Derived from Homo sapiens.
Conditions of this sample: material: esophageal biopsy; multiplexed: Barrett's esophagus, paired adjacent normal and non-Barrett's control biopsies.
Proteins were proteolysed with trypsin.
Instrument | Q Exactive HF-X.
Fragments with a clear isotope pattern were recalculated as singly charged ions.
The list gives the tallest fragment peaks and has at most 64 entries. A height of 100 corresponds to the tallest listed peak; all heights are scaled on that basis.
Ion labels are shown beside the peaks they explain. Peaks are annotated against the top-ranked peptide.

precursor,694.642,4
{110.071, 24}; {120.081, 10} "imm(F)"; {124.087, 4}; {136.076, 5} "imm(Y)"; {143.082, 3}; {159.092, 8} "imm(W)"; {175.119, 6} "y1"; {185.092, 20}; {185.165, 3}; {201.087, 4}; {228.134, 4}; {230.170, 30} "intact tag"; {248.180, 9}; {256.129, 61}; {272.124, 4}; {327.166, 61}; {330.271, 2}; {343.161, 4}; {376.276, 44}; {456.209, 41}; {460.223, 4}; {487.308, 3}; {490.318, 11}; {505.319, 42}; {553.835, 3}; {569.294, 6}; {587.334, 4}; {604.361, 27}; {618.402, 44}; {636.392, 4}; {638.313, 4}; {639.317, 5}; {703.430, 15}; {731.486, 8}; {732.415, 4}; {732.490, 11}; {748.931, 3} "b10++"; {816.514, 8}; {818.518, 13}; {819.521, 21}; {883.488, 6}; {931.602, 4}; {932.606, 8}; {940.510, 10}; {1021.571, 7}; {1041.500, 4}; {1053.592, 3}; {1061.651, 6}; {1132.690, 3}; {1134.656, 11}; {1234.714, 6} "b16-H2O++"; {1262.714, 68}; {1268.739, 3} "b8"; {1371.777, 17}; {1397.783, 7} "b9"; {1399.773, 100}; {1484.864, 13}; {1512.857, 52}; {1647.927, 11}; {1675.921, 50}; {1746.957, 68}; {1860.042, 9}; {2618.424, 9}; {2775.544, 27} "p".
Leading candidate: (+229.16)-K(+229.16)LGSGYFGEVFEGLWK(+229.16)DR
Est. probability: 0.60
Also possible: none of these (prob. 0.40)
Precursor neutral mass: 2774.539 Da